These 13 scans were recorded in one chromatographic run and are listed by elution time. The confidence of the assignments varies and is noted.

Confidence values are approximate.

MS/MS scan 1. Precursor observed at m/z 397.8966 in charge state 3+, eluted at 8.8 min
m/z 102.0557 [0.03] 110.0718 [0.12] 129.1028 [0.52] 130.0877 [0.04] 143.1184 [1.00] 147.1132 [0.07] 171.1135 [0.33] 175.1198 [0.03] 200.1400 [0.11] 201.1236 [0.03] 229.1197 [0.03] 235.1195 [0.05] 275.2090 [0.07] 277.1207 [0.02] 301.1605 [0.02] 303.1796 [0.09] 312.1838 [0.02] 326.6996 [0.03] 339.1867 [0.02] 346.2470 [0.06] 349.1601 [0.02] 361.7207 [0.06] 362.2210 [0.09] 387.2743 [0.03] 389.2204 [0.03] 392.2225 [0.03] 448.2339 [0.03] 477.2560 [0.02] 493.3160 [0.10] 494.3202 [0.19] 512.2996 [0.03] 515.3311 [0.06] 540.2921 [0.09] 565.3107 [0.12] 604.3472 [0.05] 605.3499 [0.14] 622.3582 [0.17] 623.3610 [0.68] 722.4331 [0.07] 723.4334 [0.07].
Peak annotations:
y1 +R: 175.1198
y3 +IV: 387.2743
y4 +Q: 515.3311
y5^2+ +H: 326.6996
y6 +A: 723.4334
y6^2+: 362.2210
b5: 540.2921
a5: 512.2996
precursor-NH3^3+: 392.2225
imm(H): 110.0718
Ranked matches: {"NRTPAHQIVR": "fair, 80%"}

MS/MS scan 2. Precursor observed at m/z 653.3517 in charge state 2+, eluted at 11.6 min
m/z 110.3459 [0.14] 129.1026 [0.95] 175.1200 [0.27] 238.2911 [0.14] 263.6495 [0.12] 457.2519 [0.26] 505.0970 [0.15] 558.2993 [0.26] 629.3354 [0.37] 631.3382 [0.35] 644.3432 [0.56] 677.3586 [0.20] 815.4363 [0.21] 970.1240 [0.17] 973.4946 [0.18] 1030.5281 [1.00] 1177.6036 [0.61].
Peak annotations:
y1 +R: 175.1200
y4 +PQG: 457.2519
y5 +T: 558.2993
y6 +A: 629.3354
y8 +SV: 815.4363
y11 +GGT: 1030.5281
y12 +F: 1177.6036
b7: 677.3586
precursor-H2O^2+: 644.3432
Ranked matches: {"KFGGTSVATPQGR": "firm, 99%"}
PTMs: none | Intensity explained: 63%

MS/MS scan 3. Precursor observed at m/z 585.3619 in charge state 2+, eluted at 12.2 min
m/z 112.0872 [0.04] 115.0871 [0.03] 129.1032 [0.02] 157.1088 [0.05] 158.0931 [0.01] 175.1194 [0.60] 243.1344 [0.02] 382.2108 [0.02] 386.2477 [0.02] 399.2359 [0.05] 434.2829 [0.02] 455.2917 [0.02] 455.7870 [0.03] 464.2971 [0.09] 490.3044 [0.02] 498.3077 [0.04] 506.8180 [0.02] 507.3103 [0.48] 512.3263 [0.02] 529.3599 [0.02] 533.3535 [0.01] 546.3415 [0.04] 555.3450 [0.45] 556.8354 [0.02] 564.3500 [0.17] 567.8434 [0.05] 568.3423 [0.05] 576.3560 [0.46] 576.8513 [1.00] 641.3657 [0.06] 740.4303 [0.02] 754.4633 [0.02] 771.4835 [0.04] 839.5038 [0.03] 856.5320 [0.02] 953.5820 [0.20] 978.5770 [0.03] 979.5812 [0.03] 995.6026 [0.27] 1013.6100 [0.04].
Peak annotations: none
Ranked matches: none found

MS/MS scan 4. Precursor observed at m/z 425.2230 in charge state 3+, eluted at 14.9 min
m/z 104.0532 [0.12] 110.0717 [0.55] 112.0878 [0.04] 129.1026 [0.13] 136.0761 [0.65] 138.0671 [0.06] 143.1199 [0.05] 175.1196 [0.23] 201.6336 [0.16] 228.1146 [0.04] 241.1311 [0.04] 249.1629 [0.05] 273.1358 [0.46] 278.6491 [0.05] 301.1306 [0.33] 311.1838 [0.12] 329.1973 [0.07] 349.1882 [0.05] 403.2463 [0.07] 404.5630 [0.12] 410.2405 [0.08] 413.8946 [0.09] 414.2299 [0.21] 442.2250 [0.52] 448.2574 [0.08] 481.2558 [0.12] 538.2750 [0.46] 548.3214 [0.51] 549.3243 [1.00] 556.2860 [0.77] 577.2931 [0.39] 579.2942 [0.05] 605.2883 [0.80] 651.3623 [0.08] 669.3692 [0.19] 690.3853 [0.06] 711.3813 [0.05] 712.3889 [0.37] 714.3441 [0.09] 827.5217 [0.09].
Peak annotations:
y1 +R: 175.1196
y3 +GP: 329.1973
y6 +GST[-18.0106]: 556.2860
y6^2+: 278.6491
y7 +I: 669.3692
b3 +RPG: 311.1838
b4 +M: 442.2250
b5 +Y: 605.2883
y5-H2O: 481.2558
y5-H2O^2+: 241.1311
y6-H2O: 538.2750
y7-H2O: 651.3623
a4: 414.2299
a5: 577.2931
imm(M): 104.0532
imm(R-NH3): 112.0878
imm(Y): 136.0761
Ranked matches: {"RPGMYIGST[-18.0106]GPR": "tentative, 50%", "RPGMYIGS[-18.0106]TGPR": "speculative, 35%"}
The site of the modification is ambiguous.

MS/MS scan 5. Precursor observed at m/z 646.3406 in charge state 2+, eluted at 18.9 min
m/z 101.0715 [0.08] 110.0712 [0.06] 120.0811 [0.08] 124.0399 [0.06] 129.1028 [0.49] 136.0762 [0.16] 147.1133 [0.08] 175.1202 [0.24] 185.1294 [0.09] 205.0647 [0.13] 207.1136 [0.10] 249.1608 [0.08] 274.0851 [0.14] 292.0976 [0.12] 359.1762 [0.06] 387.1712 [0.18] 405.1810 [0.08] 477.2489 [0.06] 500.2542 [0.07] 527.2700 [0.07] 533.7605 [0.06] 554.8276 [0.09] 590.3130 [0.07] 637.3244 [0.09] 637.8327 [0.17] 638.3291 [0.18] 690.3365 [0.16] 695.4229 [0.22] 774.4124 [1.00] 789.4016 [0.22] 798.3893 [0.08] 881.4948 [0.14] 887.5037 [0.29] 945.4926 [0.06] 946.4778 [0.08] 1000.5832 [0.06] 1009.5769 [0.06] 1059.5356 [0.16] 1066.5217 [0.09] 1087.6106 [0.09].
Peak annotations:
y1 +R: 175.1202
y8: 774.4124
y9 +I: 887.5037
y10 +I: 1000.5832
y11 +S: 1087.6106
b2 +GM[+15.9949]: 205.0647
b3 +S: 292.0976
b4 +I: 405.1810
b3-H2O: 274.0851
b4-H2O: 387.1712
b5-H2O: 500.2542
precursor-NH3^2+: 637.8327
precursor-NH3^2+ M+1: 638.3291
Ranked matches: {"GM[+15.9949]SIIPTTTGAAR": "good, 90%"}
PTMs: oxidation on M2 | Intensity explained: 47%

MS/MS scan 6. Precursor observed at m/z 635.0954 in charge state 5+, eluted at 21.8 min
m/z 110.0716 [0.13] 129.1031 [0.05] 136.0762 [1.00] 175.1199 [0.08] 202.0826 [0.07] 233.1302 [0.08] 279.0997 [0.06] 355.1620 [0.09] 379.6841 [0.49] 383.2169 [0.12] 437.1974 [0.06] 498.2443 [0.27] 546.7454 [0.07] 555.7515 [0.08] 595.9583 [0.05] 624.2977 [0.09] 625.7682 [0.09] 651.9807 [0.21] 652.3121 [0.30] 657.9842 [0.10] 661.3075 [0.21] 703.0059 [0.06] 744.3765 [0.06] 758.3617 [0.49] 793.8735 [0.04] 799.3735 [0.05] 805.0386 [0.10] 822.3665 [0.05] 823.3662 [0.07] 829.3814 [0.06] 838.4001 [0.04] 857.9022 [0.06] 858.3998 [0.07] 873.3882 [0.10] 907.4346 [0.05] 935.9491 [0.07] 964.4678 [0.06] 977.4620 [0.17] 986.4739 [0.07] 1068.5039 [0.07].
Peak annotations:
y1 +R: 175.1199
y3 +AH: 383.2169
y4 +D: 498.2443
y5 +Y: 661.3075
y6 +P: 758.3617
y6^2+: 379.6841
y7 +D: 873.3882
y7^2+: 437.1974
b2 +SN: 202.0826
b16^2+: 858.3998
b20^2+: 1068.5039
b4-NH3: 355.1620
YD internal: 279.0997
imm(H): 110.0716
imm(Y): 136.0762
Ranked matches: {"SNLGLS[-18.0106]HHM[+15.9949]FGRDHAGVGTYYDPYDAHR": "speculative, 15%", "SNLGLSHHM[+15.9949]FGRD[-18.0106]HAGVGTYYDPYDAHR": "speculative, 10%", "SNLGLSHHMFGRD[-18.0106]H[+15.9949]AGVGTYYDPYDAHR": "speculative, 5%"}
The site of the modification is ambiguous.

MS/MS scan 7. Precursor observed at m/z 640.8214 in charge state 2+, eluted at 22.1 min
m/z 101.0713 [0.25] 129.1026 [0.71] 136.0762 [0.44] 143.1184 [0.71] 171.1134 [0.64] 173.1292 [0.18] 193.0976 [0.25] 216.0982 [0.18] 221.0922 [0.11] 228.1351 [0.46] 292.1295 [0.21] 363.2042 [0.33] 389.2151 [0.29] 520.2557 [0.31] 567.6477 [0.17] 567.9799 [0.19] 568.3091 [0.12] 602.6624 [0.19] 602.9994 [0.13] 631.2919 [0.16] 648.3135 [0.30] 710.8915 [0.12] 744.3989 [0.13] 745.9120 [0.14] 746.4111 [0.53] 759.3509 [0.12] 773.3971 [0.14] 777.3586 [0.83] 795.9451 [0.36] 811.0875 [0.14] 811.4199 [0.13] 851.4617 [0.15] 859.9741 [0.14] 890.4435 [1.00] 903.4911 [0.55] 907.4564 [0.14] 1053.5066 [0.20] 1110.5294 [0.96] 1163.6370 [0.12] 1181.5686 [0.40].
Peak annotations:
y5: 389.2151
y6 +M: 520.2557
y7 +Q: 648.3135
y8 +E: 777.3586
y9 +L: 890.4435
y10 +Y: 1053.5066
y11 +G: 1110.5294
y12 +A: 1181.5686
b2 +VA: 171.1134
b3 +G: 228.1351
y7-NH3: 631.2919
y8-H2O: 759.3509
a2: 143.1184
GY-CO internal: 193.0976
GY internal: 221.0922
AGY internal: 292.1295
imm(Q): 101.0713
imm(Y): 136.0762
Ranked matches: {"VAGYLEQMGGAKG": "firm, 99%"}
PTMs: none | Intensity explained: 60%

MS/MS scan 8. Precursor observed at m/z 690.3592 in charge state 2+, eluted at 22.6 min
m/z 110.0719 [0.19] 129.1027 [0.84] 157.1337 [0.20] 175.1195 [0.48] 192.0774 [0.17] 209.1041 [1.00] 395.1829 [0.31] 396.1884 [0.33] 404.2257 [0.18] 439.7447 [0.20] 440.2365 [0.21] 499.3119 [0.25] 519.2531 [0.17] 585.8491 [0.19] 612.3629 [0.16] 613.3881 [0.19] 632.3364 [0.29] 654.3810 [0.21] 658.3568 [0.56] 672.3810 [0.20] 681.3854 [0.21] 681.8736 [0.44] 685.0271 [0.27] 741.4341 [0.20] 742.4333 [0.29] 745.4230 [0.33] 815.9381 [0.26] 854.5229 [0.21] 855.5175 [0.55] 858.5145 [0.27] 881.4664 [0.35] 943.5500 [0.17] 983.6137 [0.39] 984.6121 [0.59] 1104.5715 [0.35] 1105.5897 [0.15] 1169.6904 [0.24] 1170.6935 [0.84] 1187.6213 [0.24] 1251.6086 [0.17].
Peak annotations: none
Ranked matches: no reliable match

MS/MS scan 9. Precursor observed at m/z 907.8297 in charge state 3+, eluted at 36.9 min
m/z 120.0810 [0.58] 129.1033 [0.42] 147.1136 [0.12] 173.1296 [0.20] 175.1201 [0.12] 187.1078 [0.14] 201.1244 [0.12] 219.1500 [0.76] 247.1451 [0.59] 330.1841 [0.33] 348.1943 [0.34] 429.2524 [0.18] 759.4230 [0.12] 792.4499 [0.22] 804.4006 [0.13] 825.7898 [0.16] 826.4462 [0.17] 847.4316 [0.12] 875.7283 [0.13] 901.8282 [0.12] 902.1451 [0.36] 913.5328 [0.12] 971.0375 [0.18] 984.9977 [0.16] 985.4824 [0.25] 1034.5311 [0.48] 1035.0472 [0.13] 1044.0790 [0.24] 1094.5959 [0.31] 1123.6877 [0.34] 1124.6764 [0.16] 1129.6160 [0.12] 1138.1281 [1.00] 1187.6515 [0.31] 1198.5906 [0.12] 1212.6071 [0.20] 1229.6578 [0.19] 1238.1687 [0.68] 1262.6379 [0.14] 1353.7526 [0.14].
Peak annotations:
y1 +K: 147.1136
y10: 1123.6877
y12 +TE: 1353.7526
y18^2+: 1044.0790
y19^2+ +T: 1094.5959
y20^2+ +S: 1138.1281
y21^2+ +V: 1187.6515
y22^2+ +T: 1238.1687
y22^3+: 825.7898
b2 +FV: 247.1451
b3 +T: 348.1943
b18^2+: 1034.5311
y1-H2O: 129.1033
y20-NH3^2+: 1129.6160
y22-NH3^2+: 1229.6578
b3-H2O: 330.1841
b4-H2O: 429.2524
a2: 219.1500
precursor-H2O^3+: 901.8282
precursor-NH3^3+: 902.1451
VT-CO internal: 173.1296
VS internal: 187.1078
VT internal: 201.1244
imm(F): 120.0810
Ranked matches: {"FVTVSTFDEITKTEPEKS[+27.9949]LLAPLK": "speculative, 30%"}

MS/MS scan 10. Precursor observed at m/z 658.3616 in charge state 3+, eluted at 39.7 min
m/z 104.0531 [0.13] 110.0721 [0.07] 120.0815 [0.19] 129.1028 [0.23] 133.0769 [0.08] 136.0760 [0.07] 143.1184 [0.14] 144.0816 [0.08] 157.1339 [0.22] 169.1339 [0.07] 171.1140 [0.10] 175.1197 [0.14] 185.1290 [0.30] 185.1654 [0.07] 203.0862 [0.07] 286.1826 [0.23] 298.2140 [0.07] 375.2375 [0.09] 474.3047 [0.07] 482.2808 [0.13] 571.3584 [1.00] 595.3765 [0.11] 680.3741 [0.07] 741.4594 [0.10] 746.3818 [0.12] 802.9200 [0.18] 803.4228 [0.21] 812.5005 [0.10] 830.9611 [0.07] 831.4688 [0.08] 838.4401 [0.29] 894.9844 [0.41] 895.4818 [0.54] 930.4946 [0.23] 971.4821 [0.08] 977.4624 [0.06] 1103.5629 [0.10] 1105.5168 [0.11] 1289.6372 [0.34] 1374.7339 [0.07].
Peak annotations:
y1 +R: 175.1197
y3 +TV: 375.2375
y4 +V: 474.3047
y5 +P: 571.3584
y5^2+: 286.1826
y7 +GI: 741.4594
y8 +A: 812.5005
y14^2+: 746.3818
y15^2+ +L: 802.9200
y16^2+ +A: 838.4401
y17^2+ +L: 894.9844
y18^2+ +A: 930.4946
b2 +IA: 185.1290
b3 +L: 298.2140
b13: 1289.6372
a2: 157.1339
GL-CO internal: 143.1184
GL internal: 171.1140
y15^2+ M+1: 803.4228
y17^2+ M+1: 895.4818
Ranked matches: {"IALALQDGLEDAGIPVTVR with a sodium ion in place of a proton (+21.982 Da); the site is not settled": "good, 90%"}

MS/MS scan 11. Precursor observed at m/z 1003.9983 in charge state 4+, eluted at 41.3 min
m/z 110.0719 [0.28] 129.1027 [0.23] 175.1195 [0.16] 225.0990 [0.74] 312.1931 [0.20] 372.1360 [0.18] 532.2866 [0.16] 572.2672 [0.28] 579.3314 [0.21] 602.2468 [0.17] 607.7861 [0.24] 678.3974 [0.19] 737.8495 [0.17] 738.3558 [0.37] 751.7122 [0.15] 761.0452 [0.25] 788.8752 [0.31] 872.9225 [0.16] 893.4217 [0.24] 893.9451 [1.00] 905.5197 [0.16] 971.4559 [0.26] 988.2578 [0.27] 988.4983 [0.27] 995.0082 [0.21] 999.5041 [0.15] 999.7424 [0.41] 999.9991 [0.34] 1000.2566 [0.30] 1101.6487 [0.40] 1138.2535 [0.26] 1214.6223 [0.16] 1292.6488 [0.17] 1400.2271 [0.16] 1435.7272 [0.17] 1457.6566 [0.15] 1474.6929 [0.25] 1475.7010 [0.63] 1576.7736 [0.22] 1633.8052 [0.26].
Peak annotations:
y1 +R: 175.1195
y5: 579.3314
y6 +V: 678.3974
y8 +NL: 905.5197
y10 +PV: 1101.6487
y14: 1576.7736
y15 +G: 1633.8052
y24^2+: 1292.6488
b2 +SH: 225.0990
b3 +M[+15.9949]: 372.1360
b5 +VM: 602.2468
b10^2+: 572.2672
b11^2+ +A: 607.7861
precursor-NH3^4+: 999.5041
imm(H): 110.0719
Ranked matches: {"SHM[+15.9949]VMPHGIHATISDLVTQAHVGMDNDPVNLVFSAVR via the M+1 peak": "tentative, 60%", "SHM[+15.9949]VMPHGIHATISDLVTQ[+0.9840]AHVGMDNDPVNLVFSAVR": "speculative, 10%"}
The 1 Da shift has two readings: isotope or deamidation.

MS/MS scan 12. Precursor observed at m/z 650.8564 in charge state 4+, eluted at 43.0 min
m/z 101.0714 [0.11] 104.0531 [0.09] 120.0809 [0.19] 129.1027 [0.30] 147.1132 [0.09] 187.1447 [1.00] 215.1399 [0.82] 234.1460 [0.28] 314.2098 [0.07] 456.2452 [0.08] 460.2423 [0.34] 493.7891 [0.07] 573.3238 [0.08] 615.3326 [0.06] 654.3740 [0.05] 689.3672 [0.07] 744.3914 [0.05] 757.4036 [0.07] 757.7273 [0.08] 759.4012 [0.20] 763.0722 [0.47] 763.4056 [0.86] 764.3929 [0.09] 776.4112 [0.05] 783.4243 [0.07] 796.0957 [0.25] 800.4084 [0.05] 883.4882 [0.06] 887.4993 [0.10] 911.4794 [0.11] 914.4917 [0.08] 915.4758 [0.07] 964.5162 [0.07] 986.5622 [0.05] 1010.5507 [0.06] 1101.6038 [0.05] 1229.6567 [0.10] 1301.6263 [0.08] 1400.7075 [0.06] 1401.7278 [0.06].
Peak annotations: none
Ranked matches: no reliable match

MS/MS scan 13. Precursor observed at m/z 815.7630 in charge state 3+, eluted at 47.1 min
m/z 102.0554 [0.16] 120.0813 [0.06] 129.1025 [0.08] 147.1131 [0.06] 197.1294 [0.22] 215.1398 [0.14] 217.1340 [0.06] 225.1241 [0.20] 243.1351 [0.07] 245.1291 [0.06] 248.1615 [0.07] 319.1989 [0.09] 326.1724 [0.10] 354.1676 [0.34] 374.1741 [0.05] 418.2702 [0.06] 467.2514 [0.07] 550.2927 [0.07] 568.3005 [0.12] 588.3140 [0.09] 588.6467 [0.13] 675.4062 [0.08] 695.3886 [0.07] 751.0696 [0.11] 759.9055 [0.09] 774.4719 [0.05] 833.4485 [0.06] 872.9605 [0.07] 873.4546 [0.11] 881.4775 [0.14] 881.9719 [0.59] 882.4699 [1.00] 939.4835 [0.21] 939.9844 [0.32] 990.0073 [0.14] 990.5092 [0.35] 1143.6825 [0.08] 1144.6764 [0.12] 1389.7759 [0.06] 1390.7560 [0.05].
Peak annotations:
y1 +K: 147.1131
y2 +T: 248.1615
y3 +A: 319.1989
y4 +V: 418.2702
y6 +KE: 675.4062
y7 +V: 774.4719
y11: 1143.6825
b2 +EI: 243.1351
y1-H2O: 129.1025
b2-H2O: 225.1241
b3-H2O: 354.1676
b4-H2O: 467.2514
b5-H2O: 568.3005
a1: 102.0554
a2: 215.1398
DPL internal: 326.1724
y11 M+1: 1144.6764
Ranked matches: {"EIELTDPLENM[+15.9949]GAQLVKEVATK via the M+1 peak": "good, 85%"}
PTMs: oxidation on M11 | Intensity explained: 32%

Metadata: Taxon: Desulfofundulus sp. TPOSR. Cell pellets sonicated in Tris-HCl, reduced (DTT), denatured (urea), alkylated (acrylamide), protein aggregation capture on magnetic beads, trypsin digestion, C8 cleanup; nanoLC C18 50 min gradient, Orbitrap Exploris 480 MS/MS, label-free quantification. Conditions of this sample: strain: TPOSR (DSM 110707); genome: GCF_011393055.1; material: cells; treatment: lactate (20 mM) as electron donor; time: mid-exponential phase. The digest was prepared with trypsin. Spectra were acquired by HCD fragmentation; the instrument was Orbitrap Exploris 480.